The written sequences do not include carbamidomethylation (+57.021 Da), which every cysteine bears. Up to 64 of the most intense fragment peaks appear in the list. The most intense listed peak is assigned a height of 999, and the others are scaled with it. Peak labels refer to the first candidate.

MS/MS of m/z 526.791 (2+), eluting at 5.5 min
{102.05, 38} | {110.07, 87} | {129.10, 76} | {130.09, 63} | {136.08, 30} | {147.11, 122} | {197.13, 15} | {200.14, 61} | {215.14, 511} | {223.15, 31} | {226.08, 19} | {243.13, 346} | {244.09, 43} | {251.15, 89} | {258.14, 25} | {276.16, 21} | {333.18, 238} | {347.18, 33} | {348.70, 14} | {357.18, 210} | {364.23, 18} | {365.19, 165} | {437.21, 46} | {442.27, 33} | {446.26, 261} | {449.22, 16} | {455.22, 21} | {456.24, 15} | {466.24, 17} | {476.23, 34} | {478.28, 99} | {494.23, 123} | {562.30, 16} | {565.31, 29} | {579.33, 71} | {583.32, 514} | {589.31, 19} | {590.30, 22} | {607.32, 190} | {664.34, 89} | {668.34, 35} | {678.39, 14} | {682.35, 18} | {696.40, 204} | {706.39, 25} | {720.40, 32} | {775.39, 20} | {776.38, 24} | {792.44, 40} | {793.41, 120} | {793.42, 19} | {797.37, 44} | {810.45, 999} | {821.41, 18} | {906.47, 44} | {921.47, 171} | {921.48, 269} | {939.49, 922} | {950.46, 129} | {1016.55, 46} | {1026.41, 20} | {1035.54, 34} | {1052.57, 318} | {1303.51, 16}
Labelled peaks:
ion	m/z
imm. E	102.05
imm. H	110.07
y(1)-H2O+	129.10
y(1)-NH3+	130.09
y(1)+	147.11
a(2)+	215.14
int. IH-CO	223.15
int. EN-H2O	226.08
b(2)+	243.13
int. EN	244.09
int. IH	251.15
y(2)-H2O+	258.14
y(2)+	276.16
y(3)+	333.18
y(6)++	348.70
b(3)+	357.18
int. IHI	364.23
int. NIH	365.19
int. HIGE	437.21
y(4)+	446.26
int. NIHI	478.28
int. ENIH	494.23
y(5)-H2O+	565.31
a(5)+	579.33
y(5)+	583.32
b(5)-H2O+	589.31
b(5)-NH3+	590.30
b(5)+	607.32
y(6)-H2O+	678.39
y(6)+	696.40
b(6)+	720.40
y(7)-H2O+	792.44
y(7)-NH3+	793.42
y(7)+	810.45
b(8)+	906.47
y(8)-H2O+	921.48
y(8)+	939.49
prec+	1052.57
Matches:
1. IENIHIGEK (0.99)
Mods: none | Formula: C46H77N13O15 | Matched intensity: 85% | Backbone bonds with an ion: 8 of 8 | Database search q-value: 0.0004 | Neutral mass: 1051.567 Da | Stretches of unproven order: none

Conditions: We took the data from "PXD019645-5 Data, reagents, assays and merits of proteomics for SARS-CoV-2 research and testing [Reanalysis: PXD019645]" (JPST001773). The sample was digested using trypsin. Measured on Orbitrap Fusion Lumos.